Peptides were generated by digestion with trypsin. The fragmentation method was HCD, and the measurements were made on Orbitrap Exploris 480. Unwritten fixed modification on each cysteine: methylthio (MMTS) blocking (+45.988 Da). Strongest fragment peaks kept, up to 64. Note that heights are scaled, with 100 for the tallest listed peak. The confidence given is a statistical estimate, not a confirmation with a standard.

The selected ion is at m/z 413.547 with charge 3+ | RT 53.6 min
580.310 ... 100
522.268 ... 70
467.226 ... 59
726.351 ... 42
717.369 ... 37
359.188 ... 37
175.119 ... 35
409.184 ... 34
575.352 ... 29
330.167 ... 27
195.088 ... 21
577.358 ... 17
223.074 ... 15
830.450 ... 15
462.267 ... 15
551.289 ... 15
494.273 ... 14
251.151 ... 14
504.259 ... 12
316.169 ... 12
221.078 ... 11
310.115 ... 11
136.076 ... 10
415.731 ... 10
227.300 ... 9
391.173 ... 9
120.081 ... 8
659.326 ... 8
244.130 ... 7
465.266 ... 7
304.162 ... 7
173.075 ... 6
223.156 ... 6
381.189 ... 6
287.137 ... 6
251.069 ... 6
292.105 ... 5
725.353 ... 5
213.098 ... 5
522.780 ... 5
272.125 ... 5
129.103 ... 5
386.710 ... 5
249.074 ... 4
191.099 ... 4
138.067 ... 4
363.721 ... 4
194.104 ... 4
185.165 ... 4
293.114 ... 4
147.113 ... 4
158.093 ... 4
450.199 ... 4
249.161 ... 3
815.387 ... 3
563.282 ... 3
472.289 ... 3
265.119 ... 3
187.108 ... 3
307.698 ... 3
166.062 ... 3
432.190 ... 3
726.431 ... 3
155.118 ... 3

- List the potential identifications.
  HGN(+0.98)VLHLYER
Reliability: near certain, 99%

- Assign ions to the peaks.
  175.119 y1 +R
304.162 y2 +E
467.226 y3 +Y
580.310 y4 +L
717.369 y5 +H
359.188 y5++
830.450 y6 +L
415.731 y6++
465.266 y7++ +V
522.780 y8++ +N(+0.98)
551.289 y9++ +G
195.088 b2 +HG
310.115 b3 +N(+0.98)
409.184 b4 +V
522.268 b5 +L
659.326 b6 +H
330.167 b6++
386.710 b7++ +L
158.093 y1-NH3
287.137 y2-NH3
450.199 y3-NH3
563.282 y4-NH3
292.105 b3-H2O
391.173 b4-H2O
504.259 b5-H2O
381.189 a4
494.273 a5
223.156 int(LH-CO)
251.151 int(LH)
265.119 int(YE-CO)
272.125 int(GN(+0.98)V)
293.114 int(YE)
136.076 immonium Y

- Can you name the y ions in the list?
  y1, y2, y3, y4, y5, y6, y7, y8 and y9.